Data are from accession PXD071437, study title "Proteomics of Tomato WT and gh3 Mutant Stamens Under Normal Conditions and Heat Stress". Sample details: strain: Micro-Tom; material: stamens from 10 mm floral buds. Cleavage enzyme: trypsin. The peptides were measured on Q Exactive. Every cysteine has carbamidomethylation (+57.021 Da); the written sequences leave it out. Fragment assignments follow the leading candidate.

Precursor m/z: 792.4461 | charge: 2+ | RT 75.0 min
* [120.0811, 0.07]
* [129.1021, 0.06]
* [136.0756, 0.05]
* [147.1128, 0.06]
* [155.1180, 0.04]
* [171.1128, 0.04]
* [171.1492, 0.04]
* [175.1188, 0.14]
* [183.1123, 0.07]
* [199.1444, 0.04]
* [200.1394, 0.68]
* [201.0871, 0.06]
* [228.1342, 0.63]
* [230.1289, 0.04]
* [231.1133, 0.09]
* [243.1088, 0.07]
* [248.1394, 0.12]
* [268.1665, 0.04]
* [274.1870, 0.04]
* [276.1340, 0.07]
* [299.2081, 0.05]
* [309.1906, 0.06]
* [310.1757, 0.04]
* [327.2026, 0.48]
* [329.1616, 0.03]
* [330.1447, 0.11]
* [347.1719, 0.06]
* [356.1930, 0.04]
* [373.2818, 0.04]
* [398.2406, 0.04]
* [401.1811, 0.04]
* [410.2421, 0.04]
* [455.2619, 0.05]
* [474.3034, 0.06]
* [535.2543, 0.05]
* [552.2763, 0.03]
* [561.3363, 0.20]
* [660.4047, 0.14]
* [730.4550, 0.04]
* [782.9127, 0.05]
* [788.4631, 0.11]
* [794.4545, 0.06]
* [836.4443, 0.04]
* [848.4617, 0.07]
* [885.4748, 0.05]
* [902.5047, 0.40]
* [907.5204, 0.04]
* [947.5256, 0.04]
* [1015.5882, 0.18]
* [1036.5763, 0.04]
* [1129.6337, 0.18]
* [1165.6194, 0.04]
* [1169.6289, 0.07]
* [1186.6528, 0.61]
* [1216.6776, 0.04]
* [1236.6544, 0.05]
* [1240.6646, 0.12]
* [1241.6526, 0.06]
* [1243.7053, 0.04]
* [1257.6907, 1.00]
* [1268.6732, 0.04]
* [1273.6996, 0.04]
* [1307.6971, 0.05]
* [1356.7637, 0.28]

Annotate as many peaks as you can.
mz,ion
175.1188,y1 +R
274.1870,y2 +V
474.3034,y4 +SL
561.3363,y5 +S
660.4047,y6 +V
788.4631,y7 +Q
902.5047,y8 +N
1015.5882,y9 +L
1129.6337,y10 +N
1186.6528,y11 +G
1257.6907,y12 +A
1356.7637,y13 +V
228.1342,b2 +NL
327.2026,b3 +V
398.2406,b4 +A
455.2619,b5 +G
885.4748,y8-NH3
1169.6289,y11-NH3
1240.6646,y12-NH3
309.1906,b3-H2O
310.1757,b3-NH3
552.2763,b6-NH3
200.1394,a2
299.2081,a3
171.1128,internal VA
243.1088,internal NQ
356.1930,internal LNQ

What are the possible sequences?
1) NLVAGNLNQVSSLVR 99%

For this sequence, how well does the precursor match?
With a calculated m/z of 792.4468, the error comes to -0.9 ppm.

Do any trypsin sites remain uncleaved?
Missed cleavages: none.

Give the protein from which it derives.
Pectinesterase (LOC101261426, A0A3Q7H5H2), residues 145 to 159.